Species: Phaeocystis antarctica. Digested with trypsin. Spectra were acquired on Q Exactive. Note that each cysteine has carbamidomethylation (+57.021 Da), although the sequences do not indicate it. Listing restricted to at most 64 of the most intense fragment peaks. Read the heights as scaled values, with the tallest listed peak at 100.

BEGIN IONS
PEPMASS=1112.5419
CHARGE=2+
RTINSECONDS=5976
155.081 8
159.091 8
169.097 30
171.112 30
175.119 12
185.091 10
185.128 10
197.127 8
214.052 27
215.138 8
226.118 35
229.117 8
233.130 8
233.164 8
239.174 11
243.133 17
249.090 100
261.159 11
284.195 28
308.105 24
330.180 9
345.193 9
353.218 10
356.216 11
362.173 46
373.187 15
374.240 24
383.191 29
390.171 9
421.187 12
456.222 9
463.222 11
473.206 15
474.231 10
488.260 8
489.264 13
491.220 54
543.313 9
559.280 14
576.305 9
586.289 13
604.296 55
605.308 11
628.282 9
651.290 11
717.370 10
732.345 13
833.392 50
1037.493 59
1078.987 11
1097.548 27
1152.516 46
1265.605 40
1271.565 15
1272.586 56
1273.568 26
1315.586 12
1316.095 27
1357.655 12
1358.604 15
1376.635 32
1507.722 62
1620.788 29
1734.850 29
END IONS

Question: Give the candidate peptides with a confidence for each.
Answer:
#1 TM(+15.99)LELLNQLDGFTQDDNIK - 99%

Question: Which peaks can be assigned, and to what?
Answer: 185.091 b2-CH4SO, 215.138 internal LE-CO, 229.117 internal LD, 243.133 internal LE, 249.090 b2, 356.216 internal LEL, 362.173 b3, 374.240 y3, 390.171 internal M(+15.99)LE, 463.222 a4, 473.206 b4-H2O, 489.264 y4, 491.220 b4, 576.305 a5, 586.289 b5-H2O, 604.296 b5, 732.345 y6, 833.392 y7, 1037.493 y9, 1152.516 y10, 1265.605 y11, 1376.635 y12-NH3, 1507.722 y13, 1620.788 b14